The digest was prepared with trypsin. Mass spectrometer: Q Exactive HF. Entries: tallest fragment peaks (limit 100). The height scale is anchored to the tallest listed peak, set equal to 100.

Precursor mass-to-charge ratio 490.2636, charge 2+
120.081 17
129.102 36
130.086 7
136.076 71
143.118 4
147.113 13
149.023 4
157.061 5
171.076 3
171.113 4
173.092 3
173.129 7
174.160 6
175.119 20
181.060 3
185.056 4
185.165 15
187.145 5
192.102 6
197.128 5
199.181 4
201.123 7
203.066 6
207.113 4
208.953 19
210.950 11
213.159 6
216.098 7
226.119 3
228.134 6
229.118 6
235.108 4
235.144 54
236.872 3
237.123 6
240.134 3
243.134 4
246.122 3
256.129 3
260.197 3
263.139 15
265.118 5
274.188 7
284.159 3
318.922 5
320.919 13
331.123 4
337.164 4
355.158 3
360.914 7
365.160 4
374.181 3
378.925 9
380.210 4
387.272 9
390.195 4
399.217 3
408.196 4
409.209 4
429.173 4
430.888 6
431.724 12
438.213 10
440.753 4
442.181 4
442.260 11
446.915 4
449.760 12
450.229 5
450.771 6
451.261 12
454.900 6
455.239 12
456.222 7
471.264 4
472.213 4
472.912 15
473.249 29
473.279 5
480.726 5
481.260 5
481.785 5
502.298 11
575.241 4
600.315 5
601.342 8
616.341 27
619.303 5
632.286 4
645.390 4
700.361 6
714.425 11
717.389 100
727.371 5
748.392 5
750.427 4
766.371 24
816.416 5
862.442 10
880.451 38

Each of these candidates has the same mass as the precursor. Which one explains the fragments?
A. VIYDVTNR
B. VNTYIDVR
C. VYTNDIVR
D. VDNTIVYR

C, namely VYTNDIVR. Counting the matched b and y ions gives 3 for A, 4 for B, 8 for C and 2 for D.

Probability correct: 0.99
What each peak is: 136.076 is Imm-Y, 175.119 is y1, 235.144 is a2, 263.139 is b2, 274.188 is y2, 331.123 is TND internal, 387.272 is y3, 431.724 is y7-H2O²⁺, 481.260 is p-H2O²⁺, 502.298 is y4, 575.241 is b5-H2O, 616.341 is y5, 700.361 is y6-NH3, 717.389 is y6, 862.442 is y7-H2O, 880.451 is y7